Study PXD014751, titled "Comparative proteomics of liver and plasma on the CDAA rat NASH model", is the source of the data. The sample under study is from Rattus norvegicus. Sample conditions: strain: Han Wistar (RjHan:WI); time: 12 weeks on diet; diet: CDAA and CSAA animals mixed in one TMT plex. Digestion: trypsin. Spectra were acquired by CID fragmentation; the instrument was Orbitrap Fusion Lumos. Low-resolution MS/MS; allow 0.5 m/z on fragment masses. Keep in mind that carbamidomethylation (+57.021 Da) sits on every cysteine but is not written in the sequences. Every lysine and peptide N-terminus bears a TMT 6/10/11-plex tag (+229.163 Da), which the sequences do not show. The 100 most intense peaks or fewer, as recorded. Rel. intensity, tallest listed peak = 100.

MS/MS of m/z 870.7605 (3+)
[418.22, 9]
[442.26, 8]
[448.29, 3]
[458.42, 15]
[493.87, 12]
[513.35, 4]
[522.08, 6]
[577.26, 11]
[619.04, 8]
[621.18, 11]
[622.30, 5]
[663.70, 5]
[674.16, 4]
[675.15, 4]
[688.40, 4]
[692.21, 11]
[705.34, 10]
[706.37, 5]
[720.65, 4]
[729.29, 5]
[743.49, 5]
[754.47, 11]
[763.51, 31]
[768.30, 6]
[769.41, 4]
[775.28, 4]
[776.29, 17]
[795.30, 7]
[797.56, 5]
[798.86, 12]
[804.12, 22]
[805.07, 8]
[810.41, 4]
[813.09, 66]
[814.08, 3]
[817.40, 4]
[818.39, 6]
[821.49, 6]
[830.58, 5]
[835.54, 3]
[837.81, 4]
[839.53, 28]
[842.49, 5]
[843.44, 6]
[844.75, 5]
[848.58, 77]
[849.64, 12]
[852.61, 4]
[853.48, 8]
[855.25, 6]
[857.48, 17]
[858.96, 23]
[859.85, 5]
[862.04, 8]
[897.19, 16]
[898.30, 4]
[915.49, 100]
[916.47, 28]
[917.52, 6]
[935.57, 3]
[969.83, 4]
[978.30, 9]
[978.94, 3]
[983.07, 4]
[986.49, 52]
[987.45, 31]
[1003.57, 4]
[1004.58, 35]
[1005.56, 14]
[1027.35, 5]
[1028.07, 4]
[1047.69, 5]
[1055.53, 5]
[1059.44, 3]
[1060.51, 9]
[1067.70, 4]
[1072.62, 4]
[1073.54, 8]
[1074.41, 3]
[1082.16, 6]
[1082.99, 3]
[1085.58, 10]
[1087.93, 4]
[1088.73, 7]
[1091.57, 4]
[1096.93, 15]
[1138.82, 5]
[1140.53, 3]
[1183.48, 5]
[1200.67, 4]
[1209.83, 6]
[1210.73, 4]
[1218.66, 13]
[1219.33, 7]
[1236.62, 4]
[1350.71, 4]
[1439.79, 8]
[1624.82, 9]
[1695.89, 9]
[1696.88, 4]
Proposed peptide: LVATDGAFSM[Oxidation]DGDVAPLQEICR (99%)
Molecular formula: C108[13C]4H181N28[15N]O38S2 | Monoisotopic mass: 2609.2668 Da | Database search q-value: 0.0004 | Protein: Glycine C-acetyltransferase (Gcat, A0A0G2K2Q2) | Measured neutral mass: 2609.260 Da | Residues whose order the peaks leave open: L1-V2, T4-A7, M10-G12, I20-C21
Ion assignments: [(448.29, "y3"), (577.26, "y4"), (705.34, "y5"), (818.39, "y6"), (915.49, "y7"), (458.42, "y7^2+"), (986.49, "y8"), (493.87, "y8^2+"), (1085.58, "y9"), (1200.67, "y10"), (442.26, "b2"), (513.35, "b3"), (857.48, "b7"), (1004.58, "b8"), (1091.57, "b9"), (763.51, "b13^2+"), (1624.82, "b14"), (813.09, "b14^2+"), (1695.89, "b15"), (848.58, "b15^2+"), (897.19, "b16^2+"), (1082.16, "b19^2+"), (1218.66, "b21^2+"), (754.47, "b13-H2O^2+"), (804.12, "y14^2+ or b14-H2O^2+"), (839.53, "b15-H2O^2+ or b7-H2O"), (706.37, "y5 13C"), (916.47, "y7 13C"), (987.45, "y8 13C"), (1005.56, "b8 13C"), (1696.88, "b15 13C")]